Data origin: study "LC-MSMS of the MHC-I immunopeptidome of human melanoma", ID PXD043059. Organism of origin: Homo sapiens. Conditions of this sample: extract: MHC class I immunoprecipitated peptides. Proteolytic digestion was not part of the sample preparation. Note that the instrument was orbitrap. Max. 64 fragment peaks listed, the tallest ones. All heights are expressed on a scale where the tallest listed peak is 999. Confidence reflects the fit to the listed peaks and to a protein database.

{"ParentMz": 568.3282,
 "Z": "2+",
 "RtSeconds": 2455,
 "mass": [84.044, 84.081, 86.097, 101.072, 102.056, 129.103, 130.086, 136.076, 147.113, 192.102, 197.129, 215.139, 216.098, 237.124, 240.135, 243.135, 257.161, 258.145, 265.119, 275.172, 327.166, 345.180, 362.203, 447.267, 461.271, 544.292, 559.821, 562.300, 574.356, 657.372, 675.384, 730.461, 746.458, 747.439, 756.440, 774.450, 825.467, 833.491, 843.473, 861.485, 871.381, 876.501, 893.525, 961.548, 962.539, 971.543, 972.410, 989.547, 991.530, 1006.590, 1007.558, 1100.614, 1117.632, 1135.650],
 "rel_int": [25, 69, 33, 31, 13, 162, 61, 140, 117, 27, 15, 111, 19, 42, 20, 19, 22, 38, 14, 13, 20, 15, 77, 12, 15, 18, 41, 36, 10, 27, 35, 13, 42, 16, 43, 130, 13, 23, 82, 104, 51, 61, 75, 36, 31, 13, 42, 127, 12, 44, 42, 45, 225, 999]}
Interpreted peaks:
precursor+: 1135.650
y1-H2O+: 129.103
immonium Y: 136.076
b6+: 774.450
b8+: 989.547
y1+: 147.113
a2+: 215.139
b7+: 861.485
b7-H2O+: 843.473
y3+: 362.203
y7+: 893.525
immonium K-NH3: 84.081
y1-NH3+: 130.086
y7-NH3+: 876.501
b6-H2O+: 756.440
a6+: 746.458
precursor-NH3++: 559.821
y2-NH3+: 258.145
b4+: 562.300
a8+: 961.548
b5+: 675.384
immonium L/I: 86.097
immonium Q: 101.072
b5-H2O+: 657.372
immonium E-H2O: 84.044
a7+: 833.491
y2-H2O+: 257.161
b2+: 243.135
int(SQ): 216.098
b4-H2O+: 544.292
y4+: 461.271
y3-NH3+: 345.180
y6+: 730.461
b8-H2O+: 971.543
y2+: 275.172
a1+: 102.056
y7++: 447.267
y5+: 574.356
Potential peptides:
1. EIYRIVSQK 99%
Modified residues: none
Calculated monoisotopic mass: 1134.6397 Da
Precursor mass error: +1.9 ppm
Share of listed intensity explained: 82%
Backbone bonds with an ion: 7 of 8
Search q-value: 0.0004
Precursor neutral mass: 1134.642 Da